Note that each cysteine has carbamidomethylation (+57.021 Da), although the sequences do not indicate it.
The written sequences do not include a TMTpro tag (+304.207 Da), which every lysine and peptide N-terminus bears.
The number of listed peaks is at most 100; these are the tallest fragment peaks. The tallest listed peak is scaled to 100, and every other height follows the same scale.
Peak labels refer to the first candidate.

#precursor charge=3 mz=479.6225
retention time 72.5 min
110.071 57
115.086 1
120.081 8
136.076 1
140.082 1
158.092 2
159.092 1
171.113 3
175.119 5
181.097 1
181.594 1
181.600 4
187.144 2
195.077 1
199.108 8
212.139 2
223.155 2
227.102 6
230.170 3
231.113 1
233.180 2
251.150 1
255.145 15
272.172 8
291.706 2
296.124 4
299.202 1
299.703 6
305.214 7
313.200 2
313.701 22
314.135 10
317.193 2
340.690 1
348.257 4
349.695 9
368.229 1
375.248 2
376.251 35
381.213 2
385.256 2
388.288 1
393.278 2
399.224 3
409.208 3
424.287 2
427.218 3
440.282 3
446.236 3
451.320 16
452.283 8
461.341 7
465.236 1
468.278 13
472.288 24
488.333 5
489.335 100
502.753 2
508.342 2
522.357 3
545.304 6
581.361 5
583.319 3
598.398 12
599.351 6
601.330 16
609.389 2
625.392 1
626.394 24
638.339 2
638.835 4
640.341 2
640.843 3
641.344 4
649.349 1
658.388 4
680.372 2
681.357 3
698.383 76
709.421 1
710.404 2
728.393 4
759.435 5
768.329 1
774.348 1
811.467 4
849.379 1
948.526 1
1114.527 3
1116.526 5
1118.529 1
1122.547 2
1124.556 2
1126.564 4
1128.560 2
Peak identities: 175.12 -> y1; 272.17 -> y2; 385.26 -> y3; 472.29 -> y4; 601.33 -> y5; 698.38 -> y6; 349.70 -> y6++; 811.47 -> y7; 948.53 -> y8; 376.25 -> b1; 489.34 -> b2; 626.39 -> b3; 313.70 -> b3++; 158.09 -> y1-NH3; 255.15 -> y2-NH3; 368.23 -> y3-NH3; 583.32 -> y5-H2O; 680.37 -> y6-H2O; 681.36 -> y6-NH3; 340.69 -> y6-H2O++; 348.26 -> a1; 461.34 -> a2; 598.40 -> a3; 199.11 -> int(PE-CO); 223.16 -> int(LH-CO); 227.10 -> int(PE); 251.15 -> int(LH); 296.12 -> int(PES-H2O); 314.14 -> int(PES); 427.22 -> int(IPES); 110.07 -> immonium H; 305.21 -> tag ion
Peptide call: ALHIPESLPR, secure
Chemical formula: C59[13C]7H110N16[15N]2O17
Monoisotopic mass: 1435.8472 Da
Error: -1.1 ppm
Share of listed intensity explained: 71%
Bonds covered: 9 of 9
Species: Mus musculus
Observed mass: 1435.846 Da
Residues whose order the peaks leave open: none

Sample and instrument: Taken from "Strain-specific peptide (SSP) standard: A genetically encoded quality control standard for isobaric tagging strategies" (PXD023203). organism=Mus musculus. Experimental condition: material: liver; mixed channels: liver from 8 mouse strains (129S1/SvImJ, A/J, C57BL/6J, CAST/EiJ, NOD/ShiLtJ, NZO/HlLtJ, PWK/PhJ, WSB/EiJ). The digest was prepared with trypsin. Fragmentation by HCD; spectra measured on Orbitrap Eclipse.